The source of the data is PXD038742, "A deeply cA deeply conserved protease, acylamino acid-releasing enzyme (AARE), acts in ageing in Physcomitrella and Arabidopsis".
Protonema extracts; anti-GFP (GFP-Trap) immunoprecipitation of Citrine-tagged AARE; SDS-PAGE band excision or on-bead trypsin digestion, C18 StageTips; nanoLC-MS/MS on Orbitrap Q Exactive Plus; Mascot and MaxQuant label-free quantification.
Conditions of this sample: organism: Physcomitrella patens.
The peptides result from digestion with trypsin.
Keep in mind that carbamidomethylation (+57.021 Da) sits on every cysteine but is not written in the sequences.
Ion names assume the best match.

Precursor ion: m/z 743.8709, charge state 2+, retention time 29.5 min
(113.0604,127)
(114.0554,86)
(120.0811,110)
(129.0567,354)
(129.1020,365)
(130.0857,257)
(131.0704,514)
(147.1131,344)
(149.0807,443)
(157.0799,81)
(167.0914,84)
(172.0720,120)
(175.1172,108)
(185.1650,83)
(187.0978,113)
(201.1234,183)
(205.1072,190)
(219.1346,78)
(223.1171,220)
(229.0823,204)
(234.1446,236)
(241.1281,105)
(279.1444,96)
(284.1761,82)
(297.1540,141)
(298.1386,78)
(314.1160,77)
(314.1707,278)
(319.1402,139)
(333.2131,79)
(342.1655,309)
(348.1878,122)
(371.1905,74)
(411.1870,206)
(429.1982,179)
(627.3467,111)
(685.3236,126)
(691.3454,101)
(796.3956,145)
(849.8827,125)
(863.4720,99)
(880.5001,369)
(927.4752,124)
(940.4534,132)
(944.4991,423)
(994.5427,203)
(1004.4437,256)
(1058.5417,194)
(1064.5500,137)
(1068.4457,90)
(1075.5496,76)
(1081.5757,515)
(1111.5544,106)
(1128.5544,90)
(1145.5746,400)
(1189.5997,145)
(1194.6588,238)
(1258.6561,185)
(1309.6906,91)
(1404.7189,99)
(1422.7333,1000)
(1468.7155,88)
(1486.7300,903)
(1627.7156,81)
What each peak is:
147.1131 y1 +K
234.1446 y2 +S
348.1878 y3 +N
691.3454 y6 +PM[+15.9949]V
944.4991 y8 +PR
1058.5417 y9 +N
1145.5746 y10 +S
1258.6561 y11 +I
114.0554 b1 +[+42.0106]-A
229.0823 b2 +D
342.1655 b3 +I
429.1982 b4 +S
796.3956 b7 +NPR
129.1020 y1-H2O
130.0857 y1-NH3
627.3467 y6-CH4SO
880.5001 y8-CH4SO
927.4752 y8-NH3
994.5427 y9-CH4SO
1081.5757 y10-CH4SO
1128.5544 y10-NH3
1194.6588 y11-CH4SO
1309.6906 y12-CH4SO
411.1870 b4-H2O
1075.5496 b10-CH4SO
1189.5997 b11-CH4SO
314.1707 a3
1486.7300 prec
Rank 1: [+42.0106]-ADISNPRPM[+15.9949]VNSK (secure)
Theoretical neutral mass: 1485.7246 Da
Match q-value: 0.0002
Order taken from the database: P6-R7, P8-V10